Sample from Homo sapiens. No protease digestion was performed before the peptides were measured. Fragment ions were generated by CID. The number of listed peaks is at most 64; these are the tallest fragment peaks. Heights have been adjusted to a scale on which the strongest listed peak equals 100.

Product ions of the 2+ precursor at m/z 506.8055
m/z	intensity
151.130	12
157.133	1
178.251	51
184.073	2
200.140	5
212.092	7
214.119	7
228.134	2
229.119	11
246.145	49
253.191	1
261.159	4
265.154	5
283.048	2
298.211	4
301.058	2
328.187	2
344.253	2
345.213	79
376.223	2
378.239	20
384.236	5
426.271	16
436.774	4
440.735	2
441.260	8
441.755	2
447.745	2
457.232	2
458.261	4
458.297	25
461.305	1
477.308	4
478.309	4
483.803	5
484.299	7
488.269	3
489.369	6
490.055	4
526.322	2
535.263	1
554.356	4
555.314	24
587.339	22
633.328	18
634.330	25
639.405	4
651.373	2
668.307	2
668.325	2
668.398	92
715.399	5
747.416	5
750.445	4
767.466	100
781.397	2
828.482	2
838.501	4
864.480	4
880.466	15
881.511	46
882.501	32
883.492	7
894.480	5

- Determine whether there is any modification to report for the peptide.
  No, there is none to report.

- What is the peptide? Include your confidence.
  ALLQEIVNI (99%)

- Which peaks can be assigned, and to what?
  a2 = 157.133; int VN = 214.119; y2-H2O = 228.134; y2-NH3 = 229.119; y2 = 246.145; b3 = 298.211; y3-NH3 = 328.187; y3 = 345.213; b4 = 426.271; y4 = 458.297; b5 = 555.314; y5 = 587.339; b6-NH3 = 651.373; b6 = 668.398; y6 = 715.399; b7-NH3 = 750.445; b7 = 767.466; y7 = 828.482; b8-NH3 = 864.480; b8 = 881.511

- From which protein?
  CCR4-NOT transcription complex subunit 9 (CNOT9, Q92600), residues 65 to 73.

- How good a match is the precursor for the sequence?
  Since the calculated m/z is 506.8055, the error works out to 0.0 ppm.